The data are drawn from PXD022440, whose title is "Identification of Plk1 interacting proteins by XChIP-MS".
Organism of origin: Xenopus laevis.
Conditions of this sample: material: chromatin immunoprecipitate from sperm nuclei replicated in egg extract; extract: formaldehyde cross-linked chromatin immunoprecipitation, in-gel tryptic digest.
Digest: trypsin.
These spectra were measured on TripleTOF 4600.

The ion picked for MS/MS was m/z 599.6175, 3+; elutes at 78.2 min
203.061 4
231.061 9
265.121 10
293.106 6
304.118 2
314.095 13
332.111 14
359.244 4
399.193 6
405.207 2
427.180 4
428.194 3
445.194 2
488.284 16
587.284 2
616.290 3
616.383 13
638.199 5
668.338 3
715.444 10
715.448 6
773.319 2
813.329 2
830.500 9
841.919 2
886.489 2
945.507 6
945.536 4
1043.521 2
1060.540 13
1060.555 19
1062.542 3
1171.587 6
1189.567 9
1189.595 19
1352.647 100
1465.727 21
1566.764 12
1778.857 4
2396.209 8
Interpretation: DDTIYEDDDVKEAIR [confident]
Mods: none; Calculated monoisotopic mass: 1795.8112 Da; Explained intensity: 66%
What each peak is: b2 231.06, a3 304.12, b3-H2O 314.10, b3 332.11, y3 359.24, b4-H2O 427.18, b4 445.19, y4 488.28, y5 616.38, y6 715.45, y8 945.51, y9-NH3 1043.52, y9 1060.54, y10-H2O 1171.59, y10 1189.57, y11 1352.65, y12 1465.73, y13 1566.76